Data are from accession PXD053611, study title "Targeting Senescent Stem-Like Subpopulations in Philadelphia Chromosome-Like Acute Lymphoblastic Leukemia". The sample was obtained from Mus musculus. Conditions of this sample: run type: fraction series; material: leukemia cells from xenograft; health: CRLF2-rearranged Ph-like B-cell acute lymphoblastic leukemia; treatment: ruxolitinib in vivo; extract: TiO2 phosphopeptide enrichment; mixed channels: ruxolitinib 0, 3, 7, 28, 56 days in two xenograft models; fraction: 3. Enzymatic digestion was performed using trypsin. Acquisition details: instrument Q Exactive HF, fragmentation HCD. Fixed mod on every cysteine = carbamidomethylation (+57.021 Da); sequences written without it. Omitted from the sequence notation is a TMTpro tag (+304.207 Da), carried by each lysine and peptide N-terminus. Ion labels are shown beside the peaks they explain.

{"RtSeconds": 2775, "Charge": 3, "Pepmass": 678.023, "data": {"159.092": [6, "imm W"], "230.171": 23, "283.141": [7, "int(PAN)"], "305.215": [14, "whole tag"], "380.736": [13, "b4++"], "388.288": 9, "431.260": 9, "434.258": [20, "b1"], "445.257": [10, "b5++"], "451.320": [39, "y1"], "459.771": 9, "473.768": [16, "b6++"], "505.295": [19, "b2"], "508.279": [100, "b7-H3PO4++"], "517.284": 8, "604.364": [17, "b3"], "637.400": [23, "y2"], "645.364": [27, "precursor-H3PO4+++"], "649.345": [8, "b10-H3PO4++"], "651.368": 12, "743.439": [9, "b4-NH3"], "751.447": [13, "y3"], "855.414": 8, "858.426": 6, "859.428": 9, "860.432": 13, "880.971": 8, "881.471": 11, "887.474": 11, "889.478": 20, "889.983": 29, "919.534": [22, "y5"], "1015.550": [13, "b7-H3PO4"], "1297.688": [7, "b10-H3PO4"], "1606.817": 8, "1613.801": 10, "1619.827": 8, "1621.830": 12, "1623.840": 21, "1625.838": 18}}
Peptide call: EAVREGS(ph)PANWK
Assignment confidence: high, 99%
Theoretical neutral mass: 2031.0436 Da; Intensity explained: 59%; From protein: Actin-like protein 6A (Actl6a, Q9Z2N8); Residues: 227-238; Taxon: Mus musculus; Stretches of unproven order: P8-A9